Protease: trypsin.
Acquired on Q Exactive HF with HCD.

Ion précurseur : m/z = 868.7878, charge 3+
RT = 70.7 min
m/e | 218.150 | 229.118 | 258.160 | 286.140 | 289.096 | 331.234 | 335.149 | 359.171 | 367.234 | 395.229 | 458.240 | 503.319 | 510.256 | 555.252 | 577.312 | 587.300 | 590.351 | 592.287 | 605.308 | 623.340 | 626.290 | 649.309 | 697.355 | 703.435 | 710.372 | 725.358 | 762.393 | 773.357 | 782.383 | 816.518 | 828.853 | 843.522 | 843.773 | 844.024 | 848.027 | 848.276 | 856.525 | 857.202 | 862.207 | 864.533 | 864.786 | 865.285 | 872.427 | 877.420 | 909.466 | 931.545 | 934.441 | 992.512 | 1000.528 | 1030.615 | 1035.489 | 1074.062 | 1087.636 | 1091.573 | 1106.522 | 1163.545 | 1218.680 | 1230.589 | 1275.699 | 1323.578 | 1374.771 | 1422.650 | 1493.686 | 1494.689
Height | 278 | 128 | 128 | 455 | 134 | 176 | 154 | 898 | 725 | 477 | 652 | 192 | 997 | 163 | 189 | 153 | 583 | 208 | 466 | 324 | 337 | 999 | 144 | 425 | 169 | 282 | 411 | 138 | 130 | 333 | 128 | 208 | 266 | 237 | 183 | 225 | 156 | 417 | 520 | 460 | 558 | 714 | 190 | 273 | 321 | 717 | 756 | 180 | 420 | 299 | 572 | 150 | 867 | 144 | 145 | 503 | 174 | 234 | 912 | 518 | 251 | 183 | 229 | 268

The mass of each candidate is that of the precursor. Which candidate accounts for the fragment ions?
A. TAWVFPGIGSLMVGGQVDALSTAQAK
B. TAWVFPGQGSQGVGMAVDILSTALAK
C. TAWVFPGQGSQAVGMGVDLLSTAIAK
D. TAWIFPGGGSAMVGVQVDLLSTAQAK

The answer is TAWVFPGQGSQAVGMGVDLLSTAIAK, option C. How many b and y ions match? 7 for A, 13 for B, 18 for C and 2 for D.

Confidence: 0.99
Ions assigned:
y2: 218.150
y3: 331.234
b3: 359.171
b4: 458.240
y5: 503.319
int(PGQGSQ): 555.252
a5: 577.312
b5-H2O: 587.300
y6: 590.351
b5: 605.308
y7: 703.435
y8: 816.518
y9: 931.545
y21++: 1000.528
y10: 1030.615
y22++: 1074.062
y11: 1087.636
y12: 1218.680
b12: 1230.589
y13: 1275.699
y14: 1374.771